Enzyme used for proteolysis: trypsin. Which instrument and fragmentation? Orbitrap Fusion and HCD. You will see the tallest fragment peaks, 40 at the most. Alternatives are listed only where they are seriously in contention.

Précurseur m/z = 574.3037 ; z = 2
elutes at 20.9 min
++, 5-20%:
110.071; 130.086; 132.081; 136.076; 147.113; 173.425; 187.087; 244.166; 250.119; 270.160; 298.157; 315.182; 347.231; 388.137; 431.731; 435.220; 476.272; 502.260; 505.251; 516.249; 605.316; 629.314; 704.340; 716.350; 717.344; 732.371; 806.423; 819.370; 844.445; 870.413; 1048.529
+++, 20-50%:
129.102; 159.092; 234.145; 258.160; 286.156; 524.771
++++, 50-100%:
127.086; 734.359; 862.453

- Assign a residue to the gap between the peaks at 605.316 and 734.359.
  Peak-to-peak difference 129.043; matches glutamate (E), residue mass 129.043.

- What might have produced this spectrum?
  VWKEEELSK
Probability: 99%

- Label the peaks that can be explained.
  147.113 y1 | 234.145 y2 | 347.231 y3 | 476.272 y4 | 605.316 y5 | 734.359 y6 | 862.453 y7 | 431.731 y7++ | 1048.529 y8 | 524.771 y8++ | 286.156 b2 | 129.102 y1-H2O | 130.086 y1-NH3 | 716.350 y6-H2O | 844.445 y7-H2O | 258.160 a2 | 315.182 internal-WK | 388.137 internal-EEE | 159.092 imm. W